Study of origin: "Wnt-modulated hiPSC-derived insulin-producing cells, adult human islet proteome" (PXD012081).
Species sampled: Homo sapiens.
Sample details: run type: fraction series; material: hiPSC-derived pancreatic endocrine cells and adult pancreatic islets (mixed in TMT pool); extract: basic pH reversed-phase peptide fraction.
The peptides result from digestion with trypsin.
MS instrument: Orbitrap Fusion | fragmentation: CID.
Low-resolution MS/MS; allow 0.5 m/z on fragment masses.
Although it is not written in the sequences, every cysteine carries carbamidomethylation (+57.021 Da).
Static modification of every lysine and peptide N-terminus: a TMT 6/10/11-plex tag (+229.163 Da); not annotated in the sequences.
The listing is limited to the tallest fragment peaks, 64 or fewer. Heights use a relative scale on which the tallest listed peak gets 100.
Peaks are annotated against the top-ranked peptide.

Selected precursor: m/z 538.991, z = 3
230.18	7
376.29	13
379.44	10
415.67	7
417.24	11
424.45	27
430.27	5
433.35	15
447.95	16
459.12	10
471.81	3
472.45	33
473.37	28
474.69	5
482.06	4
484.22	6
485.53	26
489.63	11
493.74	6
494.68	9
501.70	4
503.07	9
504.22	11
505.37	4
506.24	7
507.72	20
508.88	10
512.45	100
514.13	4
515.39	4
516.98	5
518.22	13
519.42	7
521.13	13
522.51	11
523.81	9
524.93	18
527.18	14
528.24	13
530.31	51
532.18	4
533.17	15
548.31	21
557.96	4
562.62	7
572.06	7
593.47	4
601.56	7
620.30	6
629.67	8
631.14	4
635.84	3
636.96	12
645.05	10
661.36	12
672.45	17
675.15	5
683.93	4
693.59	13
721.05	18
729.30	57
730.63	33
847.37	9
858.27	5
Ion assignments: {"376.29": "y1 +K", "601.56": "y3 +QP", "379.44": "y4^2 +R", "472.45": "y6^2 +GE", "593.47": "y8^2 +LE", "636.96": "y9^2 +S", "430.27": "b2 +LS", "672.45": "b4 +LE", "729.30": "b5 +G", "507.72": "b7^2 +ER", "572.06": "b8^2 +Q", "620.30": "b9^2 +P", "515.39": "a3", "533.17": "parent-18^3"}
Potential peptides: {"LSLEGERQPK": "almost certain"}
Calculated monoisotopic mass: 1613.9507 Da
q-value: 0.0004
Observed mass: 1613.951 Da
Order not shown by the fragments: L3-E4